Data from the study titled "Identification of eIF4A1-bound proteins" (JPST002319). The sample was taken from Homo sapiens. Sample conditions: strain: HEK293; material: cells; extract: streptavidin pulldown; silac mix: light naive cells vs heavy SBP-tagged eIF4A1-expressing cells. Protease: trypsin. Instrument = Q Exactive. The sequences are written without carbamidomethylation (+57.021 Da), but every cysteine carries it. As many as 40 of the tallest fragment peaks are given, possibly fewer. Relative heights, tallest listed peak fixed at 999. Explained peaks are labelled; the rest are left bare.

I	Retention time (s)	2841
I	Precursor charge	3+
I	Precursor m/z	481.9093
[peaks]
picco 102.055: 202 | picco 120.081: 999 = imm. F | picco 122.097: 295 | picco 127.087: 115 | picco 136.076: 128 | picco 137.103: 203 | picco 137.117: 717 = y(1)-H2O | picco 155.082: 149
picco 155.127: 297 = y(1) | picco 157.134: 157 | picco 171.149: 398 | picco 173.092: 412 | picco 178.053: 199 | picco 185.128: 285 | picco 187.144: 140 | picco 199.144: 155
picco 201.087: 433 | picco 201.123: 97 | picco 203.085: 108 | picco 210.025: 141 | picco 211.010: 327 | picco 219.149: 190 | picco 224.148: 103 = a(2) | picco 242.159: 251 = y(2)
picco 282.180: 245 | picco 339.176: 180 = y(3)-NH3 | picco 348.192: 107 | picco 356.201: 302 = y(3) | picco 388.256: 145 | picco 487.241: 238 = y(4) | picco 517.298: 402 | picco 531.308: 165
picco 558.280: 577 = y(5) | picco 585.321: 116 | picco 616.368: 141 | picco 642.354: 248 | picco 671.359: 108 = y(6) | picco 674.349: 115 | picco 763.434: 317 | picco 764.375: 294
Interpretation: DK(+8)FTDSAIAMNSK(+8) - 99%
Modified residues: a heavy SILAC label on K2 and a heavy SILAC label on K13
Formula: C48[13C]12H98N12[15N]4O22S
Mass error: +1.0 ppm
Intensity explained: 37%
From protein: Ataxin-2-like protein (ATXN2L, Q8WWM7)
Position in protein: 206-218
Order not fixed by the main ion series: D1-A7